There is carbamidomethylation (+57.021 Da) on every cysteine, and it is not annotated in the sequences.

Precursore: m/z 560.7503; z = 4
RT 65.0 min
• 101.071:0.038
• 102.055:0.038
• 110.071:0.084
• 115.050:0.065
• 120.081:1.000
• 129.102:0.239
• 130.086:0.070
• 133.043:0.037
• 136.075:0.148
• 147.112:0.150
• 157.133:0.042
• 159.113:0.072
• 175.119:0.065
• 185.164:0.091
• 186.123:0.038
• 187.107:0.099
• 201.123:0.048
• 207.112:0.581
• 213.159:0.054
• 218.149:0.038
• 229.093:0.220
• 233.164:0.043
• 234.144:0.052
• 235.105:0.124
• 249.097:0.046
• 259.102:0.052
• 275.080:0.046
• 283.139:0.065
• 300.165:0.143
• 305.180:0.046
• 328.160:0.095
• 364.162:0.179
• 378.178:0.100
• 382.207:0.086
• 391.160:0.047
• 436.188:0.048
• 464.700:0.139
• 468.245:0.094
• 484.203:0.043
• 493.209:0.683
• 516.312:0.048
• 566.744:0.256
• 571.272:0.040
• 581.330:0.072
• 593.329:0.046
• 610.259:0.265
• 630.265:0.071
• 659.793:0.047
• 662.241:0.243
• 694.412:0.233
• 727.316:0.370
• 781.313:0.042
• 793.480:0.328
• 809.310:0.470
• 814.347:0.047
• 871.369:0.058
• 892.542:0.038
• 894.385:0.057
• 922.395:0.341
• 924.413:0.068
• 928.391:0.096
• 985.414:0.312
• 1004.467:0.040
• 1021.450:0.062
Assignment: KEECDFIVSFGGGSPHDCAK (confidence 99%)
Elemental formula: C95H142N26O33S2
Calculated mass: 2238.9674 Da
Error: +2.1 ppm
Matched intensity: 74%
Protein match: Alcohol dehydrogenase 4 (Mp_4g17380, A0AAF6BAU6)
Location: 197-216
Organism: Marchantia polymorpha
What each peak is:
imm F: 120.081
y4: 493.209
SF-CO internal: 207.112
b6: 809.310
y6: 727.316
b7: 922.395
y10: 985.414
y12(2+): 610.259
y11(2+): 566.744
b5: 662.241
y1-H2O: 129.102
y6(2+): 364.162
y1: 147.112
y9(2+): 464.700
SF internal: 235.105
y3: 378.178
VS internal: 187.107
y9: 928.391
IV-CO internal: 185.164
imm H: 110.071
VS-CO internal: 159.113
y5: 630.265
y1-NH3: 130.086
GG internal: 115.050
y8: 871.369
IV internal: 213.159
GGGS internal: 259.102
y8(2+): 436.188
y2-NH3: 201.123
y7: 814.347
y13(2+): 659.793
y10-H2O(2+): 484.203
a6: 781.313
imm E: 102.055
y2: 218.149
imm C(cam): 133.043

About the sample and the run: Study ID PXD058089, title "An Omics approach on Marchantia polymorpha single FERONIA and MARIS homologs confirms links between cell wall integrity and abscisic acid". Species: Marchantia polymorpha. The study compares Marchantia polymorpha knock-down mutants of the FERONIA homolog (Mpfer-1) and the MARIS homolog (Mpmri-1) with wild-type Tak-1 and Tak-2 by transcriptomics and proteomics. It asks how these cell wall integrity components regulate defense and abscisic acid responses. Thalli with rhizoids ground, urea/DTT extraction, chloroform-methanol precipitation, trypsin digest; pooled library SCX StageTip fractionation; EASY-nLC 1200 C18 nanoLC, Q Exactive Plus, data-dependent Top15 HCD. Conditions of this sample: run type: fraction series; material: thallus with rhizoids; pooled conditions: Tak-1, Tak-2, Mpfer-1, Mpmri-1; extract: strong cation exchange fractionation; fraction: SCX fraction 8. The peptides come from proteins digested with trypsin. MS/MS on Q Exactive Plus, fragmentation by HCD.